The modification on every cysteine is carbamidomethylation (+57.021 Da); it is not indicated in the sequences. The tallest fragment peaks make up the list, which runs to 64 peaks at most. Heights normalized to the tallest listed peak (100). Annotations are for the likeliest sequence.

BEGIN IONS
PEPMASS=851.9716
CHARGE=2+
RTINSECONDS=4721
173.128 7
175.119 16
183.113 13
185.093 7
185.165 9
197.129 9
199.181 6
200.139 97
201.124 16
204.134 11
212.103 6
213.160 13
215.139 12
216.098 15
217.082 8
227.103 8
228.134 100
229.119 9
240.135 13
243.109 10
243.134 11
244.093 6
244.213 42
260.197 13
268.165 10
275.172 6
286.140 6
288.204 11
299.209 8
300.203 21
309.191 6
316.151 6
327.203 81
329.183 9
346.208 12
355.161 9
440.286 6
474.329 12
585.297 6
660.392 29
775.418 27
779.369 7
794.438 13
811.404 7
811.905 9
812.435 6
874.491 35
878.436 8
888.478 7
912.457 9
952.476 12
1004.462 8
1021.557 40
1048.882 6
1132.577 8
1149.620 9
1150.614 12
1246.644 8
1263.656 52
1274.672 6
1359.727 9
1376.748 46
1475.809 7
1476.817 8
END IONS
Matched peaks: y2+ 260.197, y4+ 474.329, y6+ 660.392, y7+ 775.418, y8+ 874.491, y9+ 1021.557, y10+ 1149.620, y11+ 1263.656, y12+ 1376.748, y13+ 1475.809, b2+ 228.134, b3+ 327.203, b4+ 440.286, y10-NH3+ 1132.577, y11-NH3+ 1246.644, y12-NH3+ 1359.727, b3-H2O+ 309.191, b7-NH3+ 812.435, a2+ 200.139, a3+ 299.209, internal LV-CO 185.165, internal TI-H2O 197.129, internal LV 213.160, internal TI 215.139, internal NQ 243.109, y10+ isotope 1150.614, y13+ isotope 1476.817
Proposed peptides:
  NLVLNQFVDGETILK: 0.99
Formula: C77H127N19O24 | Bond coverage: 10 of 14 | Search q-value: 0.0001 | Stretches of unproven order: N1-L2, G10-E11, T12-I13, L14-K15

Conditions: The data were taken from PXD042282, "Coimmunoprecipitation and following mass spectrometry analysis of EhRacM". The material is from Entamoeba histolytica HM-1:IMSS. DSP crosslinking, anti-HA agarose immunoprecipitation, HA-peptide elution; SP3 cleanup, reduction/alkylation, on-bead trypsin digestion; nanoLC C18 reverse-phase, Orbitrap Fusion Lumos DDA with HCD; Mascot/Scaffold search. Recorded for this sample: strain: HM-1:IMSS; material: trophozoites; genotype: HA-EhRacM overexpression; treatment: DSP crosslinking; medium: BIS medium; extract: anti-HA co-immunoprecipitation eluate. Protease for the digest: trypsin. Instrument used: Orbitrap Fusion Lumos.